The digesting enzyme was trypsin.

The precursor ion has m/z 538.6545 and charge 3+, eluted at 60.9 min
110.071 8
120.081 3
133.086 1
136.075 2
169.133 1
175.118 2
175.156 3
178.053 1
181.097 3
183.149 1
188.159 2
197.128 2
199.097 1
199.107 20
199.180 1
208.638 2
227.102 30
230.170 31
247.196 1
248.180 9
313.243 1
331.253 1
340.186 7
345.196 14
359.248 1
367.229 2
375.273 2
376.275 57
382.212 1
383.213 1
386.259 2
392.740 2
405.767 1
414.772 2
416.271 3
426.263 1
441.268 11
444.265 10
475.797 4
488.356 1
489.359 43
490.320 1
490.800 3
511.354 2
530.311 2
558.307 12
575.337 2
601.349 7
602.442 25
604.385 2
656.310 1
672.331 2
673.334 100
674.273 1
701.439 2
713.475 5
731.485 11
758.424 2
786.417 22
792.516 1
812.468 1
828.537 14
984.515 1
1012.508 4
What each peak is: [(673.33, "b4"), (376.28, "y1"), (489.36, "y2"), (230.17, "intact tag"), (227.10, "internal PE"), (602.44, "y3"), (786.42, "b5"), (199.11, "internal PE-CO"), (345.20, "b1"), (828.54, "y5"), (558.31, "b3"), (731.49, "y4"), (444.27, "b2"), (340.19, "internal LPE"), (713.48, "y4-H2O"), (1012.51, "b7"), (416.27, "a2"), (414.77, "y5²⁺"), (758.42, "a5"), (530.31, "a3"), (656.31, "b4-NH3"), (405.77, "y5-H2O²⁺"), (359.25, "y1-NH3"), (984.52, "a7")]
Interpretation: [+229.1629]-DVNDLPELLK[+229.1629]
Estimated probability: 99%
Mods: a TMT 6/10/11-plex tag on the N-terminus and a TMT 6/10/11-plex tag on K10
Calculated monoisotopic mass: 1612.9442 Da
Error: -1.5 ppm
Bonds covered: 9 of 9
Precursor neutral mass: 1612.942 Da